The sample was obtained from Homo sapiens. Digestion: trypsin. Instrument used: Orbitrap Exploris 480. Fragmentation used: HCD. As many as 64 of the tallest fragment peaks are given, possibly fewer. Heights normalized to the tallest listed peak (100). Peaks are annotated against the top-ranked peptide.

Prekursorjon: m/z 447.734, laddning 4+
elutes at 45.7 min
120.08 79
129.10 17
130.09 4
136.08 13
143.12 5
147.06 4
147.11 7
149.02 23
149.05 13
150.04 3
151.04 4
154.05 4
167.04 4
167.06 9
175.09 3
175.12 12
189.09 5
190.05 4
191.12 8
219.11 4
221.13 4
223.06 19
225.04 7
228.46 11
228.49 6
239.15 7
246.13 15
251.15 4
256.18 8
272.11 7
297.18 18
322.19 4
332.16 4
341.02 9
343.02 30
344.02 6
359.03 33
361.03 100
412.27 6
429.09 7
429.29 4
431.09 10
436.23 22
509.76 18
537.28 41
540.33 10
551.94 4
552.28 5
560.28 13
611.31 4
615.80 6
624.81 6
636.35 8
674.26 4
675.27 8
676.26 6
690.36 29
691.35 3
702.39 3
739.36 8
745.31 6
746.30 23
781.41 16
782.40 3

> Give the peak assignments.
- y1 +R, 175.12
- y4(2+) +VYR, 297.18
- y6(2+) +YD, 436.23
- y8(2+) +TF, 560.28
- y9(2+) +E, 624.81
- b2 +VR, 256.18
- b4 +VG, 412.27
- b5 +Q, 540.33
- y5-NH3, 691.35
- y9-H2O(2+), 615.80
- b2-NH3, 239.15
- b2-NH3(2+), 120.08
- imm Y, 136.08

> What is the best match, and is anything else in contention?
1. VRVGQETFYDVYRR (99%)

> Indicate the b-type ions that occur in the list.
b2, b4 and b5.